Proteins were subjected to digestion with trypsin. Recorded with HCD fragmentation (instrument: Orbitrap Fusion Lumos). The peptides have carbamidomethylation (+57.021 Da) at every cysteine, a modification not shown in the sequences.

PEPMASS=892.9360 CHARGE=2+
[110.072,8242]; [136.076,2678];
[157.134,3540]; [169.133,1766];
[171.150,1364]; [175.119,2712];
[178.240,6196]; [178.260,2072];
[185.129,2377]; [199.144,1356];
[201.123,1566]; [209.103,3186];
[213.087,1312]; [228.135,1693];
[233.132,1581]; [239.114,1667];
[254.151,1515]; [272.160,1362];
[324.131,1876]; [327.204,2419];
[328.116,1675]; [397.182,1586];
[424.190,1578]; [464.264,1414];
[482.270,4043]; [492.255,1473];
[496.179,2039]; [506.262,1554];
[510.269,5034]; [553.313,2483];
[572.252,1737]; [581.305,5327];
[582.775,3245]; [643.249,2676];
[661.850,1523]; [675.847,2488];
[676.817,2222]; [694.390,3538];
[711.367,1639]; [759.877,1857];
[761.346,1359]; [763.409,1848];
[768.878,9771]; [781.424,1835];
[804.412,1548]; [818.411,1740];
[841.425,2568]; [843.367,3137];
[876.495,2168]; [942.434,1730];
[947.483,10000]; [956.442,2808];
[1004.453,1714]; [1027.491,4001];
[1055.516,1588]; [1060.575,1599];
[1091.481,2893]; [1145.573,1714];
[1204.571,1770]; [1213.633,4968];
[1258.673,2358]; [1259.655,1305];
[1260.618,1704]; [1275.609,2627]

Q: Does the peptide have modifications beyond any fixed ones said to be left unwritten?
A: No modifications to list.

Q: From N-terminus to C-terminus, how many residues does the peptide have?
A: 17 residues long.

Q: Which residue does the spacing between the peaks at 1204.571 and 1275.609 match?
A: The spacing comes out at 71.038. That corresponds to alanine (A), residue mass 71.037.

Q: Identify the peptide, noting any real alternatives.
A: ALSTHALSIFGDHADVM
Confidence in the match: 99%
Also possible: none

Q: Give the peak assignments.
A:
y5: 572.252
y9: 1004.453
y10: 1091.481
y11: 1204.571
y12: 1275.609
b2: 185.129
b3: 272.160
b5: 510.269
b6: 581.305
b7: 694.390
b8: 781.424
b12: 1213.633
b13^2: 675.847
b14^2: 711.367
b15^2: 768.878
b16^2: 818.411
b3-H2O: 254.151
b5-H2O: 492.255
b8-H2O: 763.409
b9-H2O: 876.495
b15-H2O^2: 759.877
a2: 157.134
a5: 482.270
a6: 553.313
int. LS: 201.123
int. HA: 209.103
int. TH: 239.114
int. DHA: 324.131
int. STHA: 397.182
imm. H: 110.072

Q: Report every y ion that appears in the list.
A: y5, y9, y10, y11 and y12.

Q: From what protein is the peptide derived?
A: Pyruvate:ferredoxin oxidoreductase (Moth_0064, Q2RMD6), residues 113 to 129 (not unique: other genes encoding it, 1).